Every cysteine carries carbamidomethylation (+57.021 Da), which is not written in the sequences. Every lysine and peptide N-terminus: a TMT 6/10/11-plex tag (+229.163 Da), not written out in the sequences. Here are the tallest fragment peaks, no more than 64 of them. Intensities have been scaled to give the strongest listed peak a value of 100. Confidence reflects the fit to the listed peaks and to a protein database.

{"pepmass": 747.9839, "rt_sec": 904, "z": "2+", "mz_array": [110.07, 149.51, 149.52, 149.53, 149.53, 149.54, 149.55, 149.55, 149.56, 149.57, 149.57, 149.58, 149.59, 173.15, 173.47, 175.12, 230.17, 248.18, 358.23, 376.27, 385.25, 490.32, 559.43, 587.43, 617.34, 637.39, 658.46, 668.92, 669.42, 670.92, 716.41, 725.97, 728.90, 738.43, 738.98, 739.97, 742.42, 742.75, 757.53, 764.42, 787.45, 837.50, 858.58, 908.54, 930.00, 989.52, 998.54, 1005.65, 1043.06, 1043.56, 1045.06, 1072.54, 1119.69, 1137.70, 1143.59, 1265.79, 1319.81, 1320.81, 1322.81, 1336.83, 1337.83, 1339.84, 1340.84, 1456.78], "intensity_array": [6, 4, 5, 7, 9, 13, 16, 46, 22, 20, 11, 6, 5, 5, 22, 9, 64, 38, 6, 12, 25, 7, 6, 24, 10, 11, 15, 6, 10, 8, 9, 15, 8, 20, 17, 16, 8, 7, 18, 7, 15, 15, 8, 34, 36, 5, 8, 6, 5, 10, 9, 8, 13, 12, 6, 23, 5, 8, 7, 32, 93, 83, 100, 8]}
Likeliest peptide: KAVTFNK
Match probability: 99%
Elemental formula: C61[13C]12H122N13[15N]3O16
Precursor mass error: -0.4 ppm
Share of listed intensity explained: 24%
Bond coverage: 6 of 6
Source protein: Aminopeptidase (CTHT_0067310, G0SGR7)
Species: Chaetomium thermophilum
Precursor neutral mass: 1493.953 Da
Residues the ladder does not order: none
Labelled peaks: 230.17 tag ion | 376.27 y1 | 490.32 y2 | 559.43 a1 | 587.43 b1 | 637.39 y3 | 658.46 b2 | 738.43 y4 | 738.98 p-H2O²⁺ | 757.53 b3 | 837.50 y5 | 858.58 b4 | 908.54 y6 | 1005.65 b5 | 1119.69 b6

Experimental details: Source organism: Thermochaetoides thermophila. Conditions of this sample: strain: CGMCC 3.17990; material: mycelium; medium: CCM medium; time: 3 days growth; temperature: 30, 50 and 55 °C mixed in one TMT set; fraction: 14. The digestion used trypsin. MS/MS on Q Exactive Plus, fragmentation by HCD.